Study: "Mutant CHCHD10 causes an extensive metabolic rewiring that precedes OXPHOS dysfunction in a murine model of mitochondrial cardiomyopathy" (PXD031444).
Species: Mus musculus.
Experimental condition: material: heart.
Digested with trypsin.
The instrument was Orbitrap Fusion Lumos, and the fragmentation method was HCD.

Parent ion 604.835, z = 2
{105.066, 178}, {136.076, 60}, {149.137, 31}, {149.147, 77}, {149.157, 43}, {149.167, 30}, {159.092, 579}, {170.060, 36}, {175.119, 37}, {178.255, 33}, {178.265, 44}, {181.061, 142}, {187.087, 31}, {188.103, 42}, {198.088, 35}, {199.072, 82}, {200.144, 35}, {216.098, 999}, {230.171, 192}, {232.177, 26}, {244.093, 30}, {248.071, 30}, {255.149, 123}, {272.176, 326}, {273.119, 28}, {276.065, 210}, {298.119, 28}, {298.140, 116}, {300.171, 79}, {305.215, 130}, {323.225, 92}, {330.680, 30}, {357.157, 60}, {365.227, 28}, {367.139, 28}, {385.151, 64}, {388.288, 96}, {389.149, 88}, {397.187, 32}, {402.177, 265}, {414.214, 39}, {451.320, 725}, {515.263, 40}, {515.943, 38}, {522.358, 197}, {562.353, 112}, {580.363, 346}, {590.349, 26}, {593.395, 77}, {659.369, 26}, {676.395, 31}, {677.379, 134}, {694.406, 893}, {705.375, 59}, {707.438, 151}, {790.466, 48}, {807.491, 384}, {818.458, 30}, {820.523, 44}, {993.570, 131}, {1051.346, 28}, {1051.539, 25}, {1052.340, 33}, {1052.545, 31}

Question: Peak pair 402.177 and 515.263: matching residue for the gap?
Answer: Difference 113.086, in line with leucine or isoleucine (L/I) (residue mass 113.084).

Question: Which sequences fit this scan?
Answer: SQWLNEK(+304.21)
P(correct): 99%

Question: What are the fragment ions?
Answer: imm W at 159.092, a(2)+ at 188.103, b(2)-H2O+ at 198.088, b(2)-NH3+ at 199.072, b(2)+ at 216.098, int(NE) at 244.093, int(WL-CO) at 272.176, int(WL) at 300.171, tag ion at 305.215, b(3)-NH3+ at 385.151, b(3)+ at 402.177, int(WLN) at 414.214, y(1)+ at 451.320, b(4)+ at 515.263, y(2)-H2O+ at 562.353, y(2)+ at 580.363, y(3)-H2O+ at 676.395, y(3)-NH3+ at 677.379, y(3)+ at 694.406, y(4)-NH3+ at 790.466, y(4)+ at 807.491, y(5)+ at 993.570

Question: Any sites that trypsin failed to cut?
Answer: No missed sites.

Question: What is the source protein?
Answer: Glutathione S-transferase Mu 7 (Gstm7, Q80W21), residues 44 to 50; number of other genes with the same peptide: 1.